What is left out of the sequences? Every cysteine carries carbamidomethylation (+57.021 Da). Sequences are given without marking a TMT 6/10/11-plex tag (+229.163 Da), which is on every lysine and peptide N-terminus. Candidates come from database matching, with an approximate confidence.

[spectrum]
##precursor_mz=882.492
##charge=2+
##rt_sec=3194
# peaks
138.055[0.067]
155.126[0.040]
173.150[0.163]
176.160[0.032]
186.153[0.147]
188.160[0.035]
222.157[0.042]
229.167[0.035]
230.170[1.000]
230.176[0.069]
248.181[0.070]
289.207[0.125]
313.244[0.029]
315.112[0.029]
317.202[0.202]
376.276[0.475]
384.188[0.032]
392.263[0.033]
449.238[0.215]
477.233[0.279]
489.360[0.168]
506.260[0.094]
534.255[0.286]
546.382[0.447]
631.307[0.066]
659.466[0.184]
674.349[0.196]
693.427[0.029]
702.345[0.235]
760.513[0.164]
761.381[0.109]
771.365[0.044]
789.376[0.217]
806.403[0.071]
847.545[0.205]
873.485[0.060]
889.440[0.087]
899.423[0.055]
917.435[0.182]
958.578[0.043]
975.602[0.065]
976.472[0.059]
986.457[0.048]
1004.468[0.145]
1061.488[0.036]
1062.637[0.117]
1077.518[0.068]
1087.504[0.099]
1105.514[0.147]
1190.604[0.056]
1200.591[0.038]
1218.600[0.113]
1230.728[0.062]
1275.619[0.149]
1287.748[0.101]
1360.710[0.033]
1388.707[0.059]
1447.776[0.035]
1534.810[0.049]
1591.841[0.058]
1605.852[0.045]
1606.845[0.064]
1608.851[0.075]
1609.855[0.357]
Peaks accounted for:
whole tag 230.170
a1 289.207
int CGP 315.112
b1 317.202
y1 376.276
int PASQ 384.188
a2 449.238
b2 477.233
y2 489.360
a3 506.260
b3 534.255
y3 546.382
b4 631.307
y4 659.466
a5 674.349
b5 702.345
y5 760.513
a6 761.381
b6-H2O 771.365
b6 789.376
y6 847.545
p-H2O 2+ 873.485
a7 889.440
b7-H2O 899.423
b7 917.435
y7-NH3 958.578
y7 975.602
a8 976.472
b8-H2O 986.457
b8 1004.468
y8 1062.637
a9 1077.518
b9-H2O 1087.504
b9 1105.514
a10 1190.604
b10-H2O 1200.591
b10 1218.600
y10 1230.728
b11 1275.619
y11 1287.748
a12 1360.710
b12 1388.707
y12 1447.776
What it could be: {"SCGPASQSTLGLK": "very strong, 99%"}
Modified residues: only the fixed ones
Calculated monoisotopic mass: 1762.9653 Da
Explained intensity: 81%
Neutral mass: 1762.969 Da
Order not fixed by the main ion series: none

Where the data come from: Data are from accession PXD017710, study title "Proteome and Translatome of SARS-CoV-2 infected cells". Biological source: Homo sapiens. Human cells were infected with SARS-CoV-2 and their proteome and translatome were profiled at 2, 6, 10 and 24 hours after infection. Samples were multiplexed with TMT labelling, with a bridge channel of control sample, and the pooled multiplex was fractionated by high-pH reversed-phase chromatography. Recorded for this sample: run type: fraction series; material: cells; fraction: 6. The protease here was trypsin. Run on Q Exactive HF, fragmented with HCD.